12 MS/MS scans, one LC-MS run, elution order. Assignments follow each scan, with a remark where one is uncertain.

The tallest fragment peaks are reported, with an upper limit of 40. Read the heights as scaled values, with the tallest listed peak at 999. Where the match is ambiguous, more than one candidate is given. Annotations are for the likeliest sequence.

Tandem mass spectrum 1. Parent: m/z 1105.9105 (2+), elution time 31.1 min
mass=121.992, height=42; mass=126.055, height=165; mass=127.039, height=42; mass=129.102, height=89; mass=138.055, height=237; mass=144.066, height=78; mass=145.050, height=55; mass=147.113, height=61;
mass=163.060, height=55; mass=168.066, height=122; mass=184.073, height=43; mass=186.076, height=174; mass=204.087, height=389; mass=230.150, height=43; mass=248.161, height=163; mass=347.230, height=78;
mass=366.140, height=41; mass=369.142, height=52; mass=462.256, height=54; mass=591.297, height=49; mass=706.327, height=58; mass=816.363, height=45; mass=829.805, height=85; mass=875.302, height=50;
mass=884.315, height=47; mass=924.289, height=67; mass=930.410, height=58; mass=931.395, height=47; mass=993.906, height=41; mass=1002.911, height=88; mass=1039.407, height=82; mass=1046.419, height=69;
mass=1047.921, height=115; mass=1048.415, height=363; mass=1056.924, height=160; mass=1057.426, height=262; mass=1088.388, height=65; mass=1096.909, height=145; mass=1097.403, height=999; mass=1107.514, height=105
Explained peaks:
147.113: y1
248.161: y2
347.230: y3
462.256: y4
591.297: y5
706.327: y6
129.102: y1-H2O
230.150: y2-H2O
816.363: b7-NH3
930.410: b8-H2O
931.395: b8-NH3
1046.419: b9-NH3
924.289: b15-NH3++
1056.924: p-H3PO4++
1096.909: p-H2O++
1097.403: p-NH3++
1057.426: p-H3PO4++ M+1
Suggested sequence: QLTHTHDDDC[+57.0215]S[+79.9663]DDEDVTK
Certainty: fairly confident, 85%
PTMs: carbamidomethylation on C10 and phosphorylation on S11
Calculated mass: 2209.8107 Da
Precursor mass error: -1.9 ppm
Share of listed intensity explained: 49%
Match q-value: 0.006

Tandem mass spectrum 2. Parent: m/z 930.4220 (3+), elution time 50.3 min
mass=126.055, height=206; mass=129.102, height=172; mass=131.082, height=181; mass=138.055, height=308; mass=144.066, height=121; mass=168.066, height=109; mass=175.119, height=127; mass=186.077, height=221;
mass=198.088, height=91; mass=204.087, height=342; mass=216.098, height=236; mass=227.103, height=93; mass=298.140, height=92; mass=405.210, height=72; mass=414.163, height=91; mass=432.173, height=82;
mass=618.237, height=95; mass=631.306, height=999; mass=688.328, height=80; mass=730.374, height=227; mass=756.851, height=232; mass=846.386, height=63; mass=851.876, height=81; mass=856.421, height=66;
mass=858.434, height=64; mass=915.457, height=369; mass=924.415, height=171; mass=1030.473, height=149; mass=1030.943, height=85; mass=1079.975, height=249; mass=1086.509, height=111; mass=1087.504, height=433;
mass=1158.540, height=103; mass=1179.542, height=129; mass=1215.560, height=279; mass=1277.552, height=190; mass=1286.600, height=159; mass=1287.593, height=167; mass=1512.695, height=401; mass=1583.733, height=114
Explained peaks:
175.119: y1
405.210: y3
631.306: y5
730.374: y6
858.434: y7
915.457: y8
1030.473: y9
1087.504: y10
1158.540: y11
1215.560: y12
1286.600: y13
1512.695: y15
756.851: y15++
1583.733: y16
856.421: y17++
1086.509: y21++
1179.542: y23++
216.098: b2
432.173: b4
618.237: b6
1277.552: b12
851.876: b17++
1079.975: b22++
198.088: b2-H2O
414.163: b4-H2O
131.082: a1
924.415: p-H2O+++
227.103: int PE
298.140: int APE
1287.593: y13 M+1
Suggested sequence: [+57.0215]-TGSEGETTEEKAPEAGAGDGQVPETER
Certainty: leaning, 70%

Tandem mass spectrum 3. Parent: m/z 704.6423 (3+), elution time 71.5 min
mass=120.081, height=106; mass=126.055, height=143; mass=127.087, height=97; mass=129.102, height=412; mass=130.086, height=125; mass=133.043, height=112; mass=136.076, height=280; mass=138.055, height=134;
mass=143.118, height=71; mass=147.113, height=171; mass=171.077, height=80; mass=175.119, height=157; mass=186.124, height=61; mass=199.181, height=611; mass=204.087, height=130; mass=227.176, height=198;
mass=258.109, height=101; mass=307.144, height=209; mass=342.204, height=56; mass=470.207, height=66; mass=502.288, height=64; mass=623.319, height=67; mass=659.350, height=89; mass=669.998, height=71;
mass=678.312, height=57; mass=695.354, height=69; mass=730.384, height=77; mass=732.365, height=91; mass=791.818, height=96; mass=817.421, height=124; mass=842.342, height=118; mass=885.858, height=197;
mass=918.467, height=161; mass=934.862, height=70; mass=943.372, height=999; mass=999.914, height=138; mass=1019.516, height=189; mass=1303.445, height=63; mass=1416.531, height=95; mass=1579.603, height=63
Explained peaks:
147.113: y1
307.144: y2
470.207: y3
791.818: y12++
842.342: y13++
885.858: y14++
943.372: y15++
999.914: y16++
227.176: b2
342.204: b3
129.102: y1-H2O
130.086: y1-NH3
934.862: y15-NH3++
199.181: a2
133.043: immonium C(cam)
136.076: immonium Y
Suggested sequence: LLDSTNC[+57.0215]SEH[+57.0215]EGELYC[+57.0215]K
Certainty: tentative, 50%
Close rivals: LLDSTNC[+57.0215]SEHE[+57.0215]GELYC[+57.0215]K, doubtful, 10%; LLDSTNC[+57.0215]SEHEGE[+57.0215]LYC[+57.0215]K, doubtful, 10%; LLDSTNC[+57.0215]SE[+57.0215]HEGELYC[+57.0215]K, doubtful, 5%
The site of the modification is ambiguous.

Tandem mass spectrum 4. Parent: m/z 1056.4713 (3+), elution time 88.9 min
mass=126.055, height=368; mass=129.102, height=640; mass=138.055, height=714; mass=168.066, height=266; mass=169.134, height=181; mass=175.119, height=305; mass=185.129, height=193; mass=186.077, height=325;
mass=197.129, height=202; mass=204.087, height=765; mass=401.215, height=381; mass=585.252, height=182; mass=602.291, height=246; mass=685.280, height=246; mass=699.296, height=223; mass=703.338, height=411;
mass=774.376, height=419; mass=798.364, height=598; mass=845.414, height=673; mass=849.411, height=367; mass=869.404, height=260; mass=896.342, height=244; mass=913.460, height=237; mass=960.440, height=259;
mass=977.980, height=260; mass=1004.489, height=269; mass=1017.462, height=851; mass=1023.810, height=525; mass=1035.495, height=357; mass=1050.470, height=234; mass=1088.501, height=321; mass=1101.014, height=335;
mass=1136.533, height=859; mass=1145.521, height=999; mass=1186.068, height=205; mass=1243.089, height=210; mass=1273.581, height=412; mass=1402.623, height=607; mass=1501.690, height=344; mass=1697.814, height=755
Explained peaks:
175.119: y1
401.215: y3
602.291: y5
703.338: y6
774.376: y7
845.414: y8
960.440: y9
1017.462: y10
1088.501: y11
1145.521: y12
1273.581: y13
1402.623: y14
1501.690: y15
1697.814: y17
849.411: y17++
913.460: y18++
977.980: y19++
1035.495: y20++
1101.014: y21++
1136.533: y22++
1186.068: y23++
1243.089: y24++
185.129: b2
896.342: b8
585.252: b6-H3PO4
699.296: b7-H3PO4
798.364: b8-H3PO4
869.404: b9-H3PO4
1023.810: p-H3PO4+++
1050.470: p-H2O+++
169.134: int PV-CO
197.129: int PV
Suggested sequence: IAS[+79.9663]DSENVAMDEKPVVEQGAGDAATSNPER
Certainty: tentative, 55%
Close rivals: IASDS[+79.9663]ENVAMDEKPVVEQGAGDAATSNPER, tentative, 40%
The site of the modification is ambiguous.

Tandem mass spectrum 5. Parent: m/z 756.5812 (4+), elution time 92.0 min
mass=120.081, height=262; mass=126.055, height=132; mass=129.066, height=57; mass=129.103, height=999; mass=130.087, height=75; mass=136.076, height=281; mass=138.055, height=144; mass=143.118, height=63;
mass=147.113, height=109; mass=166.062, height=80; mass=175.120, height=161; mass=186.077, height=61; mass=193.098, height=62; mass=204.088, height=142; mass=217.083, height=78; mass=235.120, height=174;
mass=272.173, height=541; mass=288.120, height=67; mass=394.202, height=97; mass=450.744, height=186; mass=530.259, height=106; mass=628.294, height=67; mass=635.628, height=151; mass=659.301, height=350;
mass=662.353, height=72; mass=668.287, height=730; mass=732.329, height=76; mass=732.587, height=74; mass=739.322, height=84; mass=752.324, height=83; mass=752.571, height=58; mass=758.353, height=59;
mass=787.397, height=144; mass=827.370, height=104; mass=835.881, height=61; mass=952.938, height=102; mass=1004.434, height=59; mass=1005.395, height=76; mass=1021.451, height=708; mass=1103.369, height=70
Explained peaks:
175.120: y1
272.173: y2
530.259: y4
659.301: y5
787.397: y6
394.202: y6++
450.744: y7++
668.287: y16+++
662.353: b6
1021.451: b9
835.881: y14-H3PO4++
952.938: y16-H3PO4++
752.324: p-NH3++++
217.083: int TD
235.120: int PH
288.120: int TDA
120.081: immonium F
752.571: p-NH3++++ M+1
Suggested sequence: KTDAFVEDDPHQS[+79.9663]EAEEDLKEEEPR
Certainty: leaning, 80%

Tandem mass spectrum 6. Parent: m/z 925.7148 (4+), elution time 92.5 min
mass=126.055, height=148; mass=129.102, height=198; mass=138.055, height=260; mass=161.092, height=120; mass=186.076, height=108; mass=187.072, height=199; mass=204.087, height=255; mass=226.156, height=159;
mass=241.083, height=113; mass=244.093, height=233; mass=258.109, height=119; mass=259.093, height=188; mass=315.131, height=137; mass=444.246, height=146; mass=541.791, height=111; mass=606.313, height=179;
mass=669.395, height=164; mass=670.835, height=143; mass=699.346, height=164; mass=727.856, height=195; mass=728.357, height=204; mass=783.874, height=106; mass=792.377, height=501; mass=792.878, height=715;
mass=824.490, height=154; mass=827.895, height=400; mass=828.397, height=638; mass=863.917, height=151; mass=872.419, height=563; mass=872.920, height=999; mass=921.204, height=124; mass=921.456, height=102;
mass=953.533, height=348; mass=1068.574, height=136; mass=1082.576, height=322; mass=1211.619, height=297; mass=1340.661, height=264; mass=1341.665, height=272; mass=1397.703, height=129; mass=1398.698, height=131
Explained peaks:
444.246: y4
669.395: y6
1068.574: y10
1397.703: y13
1340.661: y25++
129.102: y1-H2O
828.397: b16-H2O++
1398.698: y13 M+1
Suggested sequence: NNPKPEHSNGSVNQGIELQEQTDLGDVQPKPEAK as its M+2 isotope
Certainty: doubtful, 25%
Close rivals: NNPKPEHSN[+0.9840]GSVNQGIELQEQTDLGDVQPKPEAK as its M+1 isotope, doubtful, 15%; N[+0.9840]NPKPEHSNGSVNQGIELQEQTDLGDVQPKPEAK as its M+1 isotope, doubtful, 5%; NN[+0.9840]PKPEHSNGSVNQGIELQEQTDLGDVQPKPEAK as its M+1 isotope, doubtful, 5%
Deamidation and a 13C precursor both add about 1 Da.

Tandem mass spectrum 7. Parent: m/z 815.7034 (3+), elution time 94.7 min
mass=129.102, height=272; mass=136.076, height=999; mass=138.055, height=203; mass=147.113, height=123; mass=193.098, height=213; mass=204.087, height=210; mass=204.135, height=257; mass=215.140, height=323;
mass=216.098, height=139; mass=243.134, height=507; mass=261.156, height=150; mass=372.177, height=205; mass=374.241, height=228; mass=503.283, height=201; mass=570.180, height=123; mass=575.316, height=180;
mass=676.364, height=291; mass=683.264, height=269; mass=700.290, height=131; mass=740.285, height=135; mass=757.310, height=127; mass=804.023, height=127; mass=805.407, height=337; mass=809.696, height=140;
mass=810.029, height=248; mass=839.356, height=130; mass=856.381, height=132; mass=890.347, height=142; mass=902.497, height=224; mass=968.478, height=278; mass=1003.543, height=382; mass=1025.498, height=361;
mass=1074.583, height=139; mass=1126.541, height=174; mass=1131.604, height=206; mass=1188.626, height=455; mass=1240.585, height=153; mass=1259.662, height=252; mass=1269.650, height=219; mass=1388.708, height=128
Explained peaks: none
Suggested sequence: no peptide assigned

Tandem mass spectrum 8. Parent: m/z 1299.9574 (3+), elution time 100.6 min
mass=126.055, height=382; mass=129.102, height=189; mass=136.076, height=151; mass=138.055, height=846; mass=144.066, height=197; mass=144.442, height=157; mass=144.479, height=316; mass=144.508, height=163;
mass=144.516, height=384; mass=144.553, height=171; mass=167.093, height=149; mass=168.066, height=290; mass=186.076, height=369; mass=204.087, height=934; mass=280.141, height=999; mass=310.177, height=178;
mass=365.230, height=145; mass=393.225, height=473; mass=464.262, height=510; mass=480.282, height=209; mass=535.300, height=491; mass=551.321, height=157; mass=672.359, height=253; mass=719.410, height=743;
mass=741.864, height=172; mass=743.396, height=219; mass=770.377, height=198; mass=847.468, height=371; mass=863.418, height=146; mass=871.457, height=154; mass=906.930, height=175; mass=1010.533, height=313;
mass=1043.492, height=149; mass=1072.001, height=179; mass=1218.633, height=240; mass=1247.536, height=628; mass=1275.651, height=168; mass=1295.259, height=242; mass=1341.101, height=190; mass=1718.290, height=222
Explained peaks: none
Suggested sequence: no confident match

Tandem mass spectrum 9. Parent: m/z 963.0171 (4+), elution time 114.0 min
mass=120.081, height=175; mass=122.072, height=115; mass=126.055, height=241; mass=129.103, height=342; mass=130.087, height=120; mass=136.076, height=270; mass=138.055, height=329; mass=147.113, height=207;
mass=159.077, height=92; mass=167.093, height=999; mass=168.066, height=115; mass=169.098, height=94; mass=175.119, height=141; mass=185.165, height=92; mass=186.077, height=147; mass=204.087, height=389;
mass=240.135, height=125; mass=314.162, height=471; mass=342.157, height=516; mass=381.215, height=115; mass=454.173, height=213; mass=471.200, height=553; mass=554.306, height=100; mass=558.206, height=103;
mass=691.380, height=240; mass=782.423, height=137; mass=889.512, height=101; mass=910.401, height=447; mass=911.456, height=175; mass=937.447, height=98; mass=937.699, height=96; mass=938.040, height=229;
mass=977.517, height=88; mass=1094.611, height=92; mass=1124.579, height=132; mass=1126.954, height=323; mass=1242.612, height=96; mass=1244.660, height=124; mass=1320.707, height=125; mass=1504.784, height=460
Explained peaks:
147.113: y1
381.215: y3
691.380: y7
977.517: y10
1124.579: y11
1320.707: y13
1504.784: y15
1094.611: y31+++
1126.954: y32+++
342.157: b2
471.200: b3
782.423: b20+++
129.103: y1-H2O
130.087: y1-NH3
167.093: a1
314.162: a2
159.077: int AS
169.098: int PA
240.135: int PAA
120.081: immonium F
Suggested sequence: [+57.0215]-HFEPPPSTITLRPQPPVHQKPSPVFASQPAAASFK
Certainty: doubtful, 30%
Close rivals: H[+57.0215]FEPPPSTITLRPQPPVHQKPSPVFASQPAAASFK, doubtful, 10%
The site of the modification is ambiguous.

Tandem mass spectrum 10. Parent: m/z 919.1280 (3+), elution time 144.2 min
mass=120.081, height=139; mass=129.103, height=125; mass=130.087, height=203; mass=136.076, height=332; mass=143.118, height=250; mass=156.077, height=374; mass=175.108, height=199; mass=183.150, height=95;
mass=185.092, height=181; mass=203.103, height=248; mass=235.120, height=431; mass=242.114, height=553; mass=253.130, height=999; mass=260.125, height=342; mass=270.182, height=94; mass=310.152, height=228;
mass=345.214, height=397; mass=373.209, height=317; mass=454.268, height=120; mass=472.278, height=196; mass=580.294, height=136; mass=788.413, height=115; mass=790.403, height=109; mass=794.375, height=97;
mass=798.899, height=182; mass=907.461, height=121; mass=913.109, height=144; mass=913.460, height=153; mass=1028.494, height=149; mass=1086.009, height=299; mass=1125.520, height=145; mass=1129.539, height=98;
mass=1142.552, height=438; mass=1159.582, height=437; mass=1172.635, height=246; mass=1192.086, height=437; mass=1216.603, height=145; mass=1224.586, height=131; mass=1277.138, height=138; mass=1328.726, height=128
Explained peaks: none
Suggested sequence: no confident match

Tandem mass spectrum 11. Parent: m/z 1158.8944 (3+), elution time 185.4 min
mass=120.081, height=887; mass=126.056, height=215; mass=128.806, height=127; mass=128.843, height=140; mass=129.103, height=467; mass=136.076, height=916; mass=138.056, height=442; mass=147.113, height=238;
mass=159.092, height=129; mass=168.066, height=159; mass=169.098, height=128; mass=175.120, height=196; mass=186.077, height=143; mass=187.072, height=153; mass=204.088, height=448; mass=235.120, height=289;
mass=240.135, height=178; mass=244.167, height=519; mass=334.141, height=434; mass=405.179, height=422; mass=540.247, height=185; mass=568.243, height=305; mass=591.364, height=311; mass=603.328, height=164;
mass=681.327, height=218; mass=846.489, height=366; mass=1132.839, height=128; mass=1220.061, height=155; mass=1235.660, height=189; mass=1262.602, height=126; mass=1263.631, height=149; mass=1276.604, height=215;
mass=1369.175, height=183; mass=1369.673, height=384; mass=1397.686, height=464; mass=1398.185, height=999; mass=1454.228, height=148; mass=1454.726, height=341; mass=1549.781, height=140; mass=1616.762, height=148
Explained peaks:
147.113: y1
244.167: y2
591.364: y5
846.489: y8
1235.660: y12
1369.175: y26++
1397.686: y27++
1454.228: y28++
187.072: b2
334.141: b3
405.179: b4
568.243: b5
681.327: b6
129.103: y1-H2O
540.247: a5
169.098: int AP
235.120: int PH
603.328: int PSAPHI
120.081: immonium F
136.076: immonium Y
1369.673: y26++ M+1
1398.185: y27++ M+1
1454.726: y28++ M+1
Suggested sequence: GEFAYIGPDGVTYAVTYVANEGGFQPSAPHIPK plus a sodium ion in place of a proton (+21.982 Da), site not determined
Certainty: tentative, 40%

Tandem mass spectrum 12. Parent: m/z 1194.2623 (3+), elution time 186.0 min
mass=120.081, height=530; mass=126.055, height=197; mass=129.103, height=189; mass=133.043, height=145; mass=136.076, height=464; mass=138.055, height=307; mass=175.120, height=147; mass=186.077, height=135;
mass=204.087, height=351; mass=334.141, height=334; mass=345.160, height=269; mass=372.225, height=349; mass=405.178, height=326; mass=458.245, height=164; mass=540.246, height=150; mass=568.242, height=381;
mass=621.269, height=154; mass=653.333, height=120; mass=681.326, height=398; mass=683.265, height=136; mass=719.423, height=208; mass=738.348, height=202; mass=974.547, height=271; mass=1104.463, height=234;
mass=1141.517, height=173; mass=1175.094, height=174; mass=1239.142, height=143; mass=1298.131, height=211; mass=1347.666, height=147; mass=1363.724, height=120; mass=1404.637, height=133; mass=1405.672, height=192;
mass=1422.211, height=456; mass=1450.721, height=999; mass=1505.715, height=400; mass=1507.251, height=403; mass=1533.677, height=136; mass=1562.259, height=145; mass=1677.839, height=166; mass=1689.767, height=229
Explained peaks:
372.225: y3
719.423: y6
974.547: y9
1363.724: y13
1677.839: y16
1422.211: y27++
1450.721: y28++
1507.251: y29++
334.141: b3
405.178: b4
568.242: b5
681.326: b6
738.348: b7
540.246: a5
653.333: a6
120.081: immonium F
136.076: immonium Y
Suggested sequence: GEFAYIGPDGVTYAVTYVANEGGFQPSAPHIPK[+57.0215]A
Certainty: doubtful, 35%

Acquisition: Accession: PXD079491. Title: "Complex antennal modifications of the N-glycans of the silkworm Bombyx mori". Sample: Bombyx mori. Silkworm proteins, HILIC-enriched and trypsin-digested in solution (or gel bands in-gel digested), run on an Ultimate 3000 nano-HPLC with PepMap precolumn and a Q Exactive HF by LC-MS/MS. The digest was prepared with trypsin. MS2 spectra: HCD, acquired on Q Exactive HF.